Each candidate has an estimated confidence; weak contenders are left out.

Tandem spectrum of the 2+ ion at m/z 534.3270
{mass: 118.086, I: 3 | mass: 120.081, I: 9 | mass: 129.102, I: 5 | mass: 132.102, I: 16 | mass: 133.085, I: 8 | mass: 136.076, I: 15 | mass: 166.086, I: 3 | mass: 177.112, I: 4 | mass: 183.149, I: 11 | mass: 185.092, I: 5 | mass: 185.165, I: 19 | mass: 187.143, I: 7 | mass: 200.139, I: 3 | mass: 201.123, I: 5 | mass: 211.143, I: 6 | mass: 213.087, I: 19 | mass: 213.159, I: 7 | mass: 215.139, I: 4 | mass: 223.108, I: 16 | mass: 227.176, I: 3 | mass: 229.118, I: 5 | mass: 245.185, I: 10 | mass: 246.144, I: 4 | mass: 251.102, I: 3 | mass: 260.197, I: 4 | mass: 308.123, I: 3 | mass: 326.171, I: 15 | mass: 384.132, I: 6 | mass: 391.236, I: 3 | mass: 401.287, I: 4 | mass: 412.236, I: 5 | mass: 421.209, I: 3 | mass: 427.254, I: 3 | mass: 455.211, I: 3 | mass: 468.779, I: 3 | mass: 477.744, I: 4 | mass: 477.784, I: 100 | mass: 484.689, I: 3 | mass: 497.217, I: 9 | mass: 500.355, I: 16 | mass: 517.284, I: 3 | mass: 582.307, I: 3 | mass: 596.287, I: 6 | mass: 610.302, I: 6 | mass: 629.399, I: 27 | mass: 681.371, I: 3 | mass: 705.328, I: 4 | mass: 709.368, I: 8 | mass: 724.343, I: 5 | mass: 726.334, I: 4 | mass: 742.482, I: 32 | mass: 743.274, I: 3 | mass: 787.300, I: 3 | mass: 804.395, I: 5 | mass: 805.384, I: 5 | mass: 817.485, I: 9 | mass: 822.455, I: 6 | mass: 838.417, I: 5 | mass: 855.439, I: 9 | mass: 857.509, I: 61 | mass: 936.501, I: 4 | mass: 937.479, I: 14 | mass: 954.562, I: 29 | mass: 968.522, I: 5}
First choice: LPDIEVRLI 99%
PTMs: none | Chemical formula: C49H86N12O14 | Calculated monoisotopic mass: 1066.6386 Da | Error: +0.8 ppm | Matched intensity: 59% | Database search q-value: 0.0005 | Species: Homo sapiens | Order not fixed by the main ion series: none
Labelled peaks: 132.10 = y1 +I, 245.19 = y2 +L, 401.29 = y3 +R, 500.36 = y4 +V, 629.40 = y5 +E, 742.48 = y6 +I, 857.51 = y7 +D, 954.56 = y8 +P, 477.78 = y8++, 211.14 = b2 +LP, 326.17 = b3 +D, 412.24 = b7++, 468.78 = b8++ +L, 227.18 = y2-H2O, 183.15 = a2, 185.09 = PD-CO internal, 201.12 = DI-CO internal, 213.09 = PD internal, 229.12 = DI internal, 455.21 = PDIE internal

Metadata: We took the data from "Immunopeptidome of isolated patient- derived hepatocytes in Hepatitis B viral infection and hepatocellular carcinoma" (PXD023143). The sample was prepared from Homo sapiens. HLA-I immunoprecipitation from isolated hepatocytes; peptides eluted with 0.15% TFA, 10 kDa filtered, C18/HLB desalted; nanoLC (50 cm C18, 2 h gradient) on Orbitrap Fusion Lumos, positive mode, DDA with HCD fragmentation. Sample preparation did not include digestion with a protease. Peptides were fragmented with HCD and the spectra were recorded on Orbitrap Fusion Lumos.